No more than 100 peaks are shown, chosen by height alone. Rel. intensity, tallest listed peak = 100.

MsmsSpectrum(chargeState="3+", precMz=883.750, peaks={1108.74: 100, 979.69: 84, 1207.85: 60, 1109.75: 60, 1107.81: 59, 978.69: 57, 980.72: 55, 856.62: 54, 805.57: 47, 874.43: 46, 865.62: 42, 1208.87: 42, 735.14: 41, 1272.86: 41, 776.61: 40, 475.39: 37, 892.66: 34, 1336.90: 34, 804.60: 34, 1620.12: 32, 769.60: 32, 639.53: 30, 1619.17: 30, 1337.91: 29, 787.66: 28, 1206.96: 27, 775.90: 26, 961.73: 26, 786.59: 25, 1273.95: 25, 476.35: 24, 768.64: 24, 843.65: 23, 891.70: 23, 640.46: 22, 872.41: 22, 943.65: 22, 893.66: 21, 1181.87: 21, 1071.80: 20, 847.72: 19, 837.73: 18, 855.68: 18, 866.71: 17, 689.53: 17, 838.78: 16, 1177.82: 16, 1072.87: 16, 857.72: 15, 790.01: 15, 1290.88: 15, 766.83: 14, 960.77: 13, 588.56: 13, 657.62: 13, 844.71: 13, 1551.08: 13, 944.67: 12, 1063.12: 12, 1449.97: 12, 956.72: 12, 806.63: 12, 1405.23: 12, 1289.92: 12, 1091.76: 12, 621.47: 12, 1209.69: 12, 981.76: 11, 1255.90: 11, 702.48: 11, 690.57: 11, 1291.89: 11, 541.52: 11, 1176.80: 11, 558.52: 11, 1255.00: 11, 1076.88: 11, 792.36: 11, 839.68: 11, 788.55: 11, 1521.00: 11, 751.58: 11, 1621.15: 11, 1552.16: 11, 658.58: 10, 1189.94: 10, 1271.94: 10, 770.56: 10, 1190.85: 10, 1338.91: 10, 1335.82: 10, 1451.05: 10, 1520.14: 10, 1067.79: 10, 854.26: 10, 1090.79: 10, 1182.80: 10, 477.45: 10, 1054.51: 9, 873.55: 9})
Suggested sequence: TAVHVFGGSPNNPNGEDLGNFYSAGK, probability 99%
Molecular formula: C116H169N33O39
Monoisotopic mass: 2648.2255 Da
Matched intensity: 8%
Residues the ladder does not order: T1-G8, P10-N12, P13-E16, L18-K26
What each peak is:
y(14)^2+	735.14
b(8)	769.60
b(8) iso1	770.56
b(16)^2+	790.01
b(17)^2+	847.72
b(9)	856.62
b(9) iso1	857.72

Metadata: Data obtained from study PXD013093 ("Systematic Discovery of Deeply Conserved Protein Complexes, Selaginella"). In terms of species, the sample is from Selaginella moellendorffii. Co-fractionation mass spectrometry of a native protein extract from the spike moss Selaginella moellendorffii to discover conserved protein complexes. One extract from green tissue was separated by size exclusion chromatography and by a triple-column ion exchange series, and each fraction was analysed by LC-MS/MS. The sample: run type: fraction series; material: green tissue; extract: native protein extract, size exclusion chromatography; fraction: SEC fraction 04. The digest was prepared with trypsin. For these measurements the instrument was Orbitrap Fusion Lumos. MS2 resolution: low (0.5 m/z tolerance).